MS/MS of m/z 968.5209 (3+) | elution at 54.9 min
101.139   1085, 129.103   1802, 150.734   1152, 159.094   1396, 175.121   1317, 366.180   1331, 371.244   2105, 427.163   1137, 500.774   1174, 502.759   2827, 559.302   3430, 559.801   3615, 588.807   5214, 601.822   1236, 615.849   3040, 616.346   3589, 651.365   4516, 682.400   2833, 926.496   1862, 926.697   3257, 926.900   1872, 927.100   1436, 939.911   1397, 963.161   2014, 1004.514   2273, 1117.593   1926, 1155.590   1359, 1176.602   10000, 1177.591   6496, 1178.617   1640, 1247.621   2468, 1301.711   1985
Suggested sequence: VHEPEAVLELLAIIEAPPLEYDTVSR
Reliability: 0.90
Molecular formula: C132H211N31O42
Calculated monoisotopic mass: 2902.5328 Da
Precursor error: +2.8 ppm
Share of listed intensity explained: 57%
Bonds covered: 8 of 25
Protein match: Transferase (C3Y92_04720, A0A4V0YQK1)
Stretches of unproven order: V1-E3, P4-E9, I13-E15, P17-S25
Annotated peaks:
y1+ 175.121
y10+ 1176.602
y10++ 588.807
y11+ 1247.621
b3+ 366.180
b9+ 1004.514
b9++ 502.759
b10+ 1117.593
b10++ 559.302
b11++ 615.849
b12+ 1301.711
b12++ 651.365
b10++ 13C 559.801
b11++ 13C 616.346

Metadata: Conditions of this sample: material: cells; genotype: wild type; treatment: electron donor: ethanol; dose: 20 mM; medium: sulfate basal medium with cobalt and vitamin B12; time: mid-exponential phase. Cleavage enzyme: trypsin. Instrument: Orbitrap Exploris 480; fragmentation: HCD.